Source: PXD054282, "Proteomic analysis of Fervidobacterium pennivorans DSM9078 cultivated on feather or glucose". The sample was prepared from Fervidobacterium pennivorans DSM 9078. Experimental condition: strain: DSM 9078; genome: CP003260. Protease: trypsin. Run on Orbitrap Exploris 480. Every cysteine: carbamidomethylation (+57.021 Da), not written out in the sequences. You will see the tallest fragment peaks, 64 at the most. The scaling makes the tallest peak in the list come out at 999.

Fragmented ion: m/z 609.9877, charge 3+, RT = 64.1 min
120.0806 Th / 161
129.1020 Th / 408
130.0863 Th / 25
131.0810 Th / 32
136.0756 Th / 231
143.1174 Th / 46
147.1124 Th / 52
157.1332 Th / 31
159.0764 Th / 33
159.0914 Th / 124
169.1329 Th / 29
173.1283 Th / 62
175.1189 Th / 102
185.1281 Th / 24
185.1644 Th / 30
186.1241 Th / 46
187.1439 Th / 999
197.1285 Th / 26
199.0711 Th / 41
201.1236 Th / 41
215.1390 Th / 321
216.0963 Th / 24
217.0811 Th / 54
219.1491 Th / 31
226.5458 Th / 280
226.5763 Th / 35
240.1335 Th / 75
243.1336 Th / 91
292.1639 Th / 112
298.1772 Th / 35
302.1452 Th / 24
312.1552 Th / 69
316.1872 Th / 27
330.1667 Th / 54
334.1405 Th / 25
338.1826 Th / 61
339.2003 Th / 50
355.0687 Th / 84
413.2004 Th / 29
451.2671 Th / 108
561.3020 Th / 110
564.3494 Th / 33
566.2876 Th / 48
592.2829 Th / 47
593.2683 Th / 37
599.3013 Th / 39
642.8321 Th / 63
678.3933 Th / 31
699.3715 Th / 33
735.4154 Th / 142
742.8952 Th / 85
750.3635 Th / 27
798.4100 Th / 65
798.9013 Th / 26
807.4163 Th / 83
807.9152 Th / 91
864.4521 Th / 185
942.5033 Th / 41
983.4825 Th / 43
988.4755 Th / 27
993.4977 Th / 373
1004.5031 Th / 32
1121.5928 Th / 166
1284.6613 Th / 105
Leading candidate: TLESIYKEEGNIIYR [confident]
Modified residues: none
Bonds covered: 13 of 14
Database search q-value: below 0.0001
From protein: Cyclic nucleotide-binding protein (Ferpe_1629, H9UDU5)
Measured neutral mass: 1826.941 Da
Order not shown by the fragments: T1-L2
What each peak is: 187.1439 -> a(2) | 993.4977 -> y(8) | 215.1390 -> b(2) | 136.0756 -> imm Y | 864.4521 -> y(7) | 1121.5928 -> y(9) | 735.4154 -> y(6) | 292.1639 -> internal-YK | 561.3020 -> y(9)^2 | 451.2671 -> y(3) | 1284.6613 -> y(10) | 175.1189 -> y(1) | 807.9152 -> y(13)^2+i | 243.1336 -> internal-LE | 742.8952 -> y(12)^2 | 807.4163 -> y(13)^2 | 312.1552 -> internal-LES-18 | 798.4100 -> y(13)-18^2 | 642.8321 -> y(10)^2 | 173.1283 -> internal-SI-28 | 338.1826 -> y(2) | 330.1667 -> internal-LES | 217.0811 -> internal-ES | 199.0711 -> internal-ES-18 | 201.1236 -> internal-SI | 699.3715 -> y(11)^2 | 564.3494 -> y(4) | 678.3933 -> y(5) | 413.2004 -> b(4)-18 | 316.1872 -> a(3) | 197.1285 -> b(2)-18 | 798.9013 -> y(13)-17^2